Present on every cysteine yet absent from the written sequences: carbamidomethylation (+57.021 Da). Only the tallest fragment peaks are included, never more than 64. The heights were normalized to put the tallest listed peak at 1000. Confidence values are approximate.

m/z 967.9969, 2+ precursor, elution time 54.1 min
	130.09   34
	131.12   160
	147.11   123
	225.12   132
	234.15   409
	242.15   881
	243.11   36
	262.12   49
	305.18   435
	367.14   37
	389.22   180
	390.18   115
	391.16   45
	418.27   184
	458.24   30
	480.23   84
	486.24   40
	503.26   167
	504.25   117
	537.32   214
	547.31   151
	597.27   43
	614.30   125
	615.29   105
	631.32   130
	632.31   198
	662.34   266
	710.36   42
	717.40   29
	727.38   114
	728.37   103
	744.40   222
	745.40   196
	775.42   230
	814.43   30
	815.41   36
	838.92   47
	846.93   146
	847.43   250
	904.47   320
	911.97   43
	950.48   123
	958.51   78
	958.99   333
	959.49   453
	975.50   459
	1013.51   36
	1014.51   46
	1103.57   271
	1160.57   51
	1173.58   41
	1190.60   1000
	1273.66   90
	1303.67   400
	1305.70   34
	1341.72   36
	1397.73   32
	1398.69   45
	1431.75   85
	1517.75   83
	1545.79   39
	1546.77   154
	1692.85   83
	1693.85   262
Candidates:
1. LQFN(+0.98)QLSQAELDELASK	95%
2. LQFNQ(+0.98)LSQAELDELASK	5%
The site of the modification is ambiguous.
Mods: deamidation on N4
Molecular formula: C84H135N21O31
Error: +8.2 ppm
Cleavages seen: 15 of 16
Protein match: EF-hand domain-containing protein 1 (EFHC1, Q5JVL4)
Position in protein: 52-68
Taxon: Homo sapiens
Neutral mass: 1933.979 Da
What each peak is, taking the likeliest candidate: 1190.60: y11, 242.15: b2, 975.50: y9, 959.49: p-17(2+), 305.18: y3, 234.15: y2, 1303.67: y12, 958.99: p-18(2+), 904.47: y8, 1103.57: y10, 662.34: y6, 1693.85: y15, 847.43: y15(2+), 775.42: y7, 632.31: b5, 745.40: b6, 418.27: y4, 389.22: b3, 1546.77: y14, 547.31: y5, 225.12: b2-17, 614.30: b5-18, 147.11: y1, 504.25: b4, 727.38: b6-18, 615.29: b5-17, 728.37: b6-17, 1273.66: b11, 1431.75: y13, 1160.57: b10, 838.92: y15-17(2+), 1014.51: b9-17, 391.16: int QFN(+0.98), 1173.58: y11-17, 486.24: b4-18, 815.41: b7-17, 1013.51: b9-18, 130.09: y1-17, 814.43: b7-18, 717.40: a6

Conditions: The sample material stems from Homo sapiens. The proteins had been digested by trypsin. Fragmented using HCD.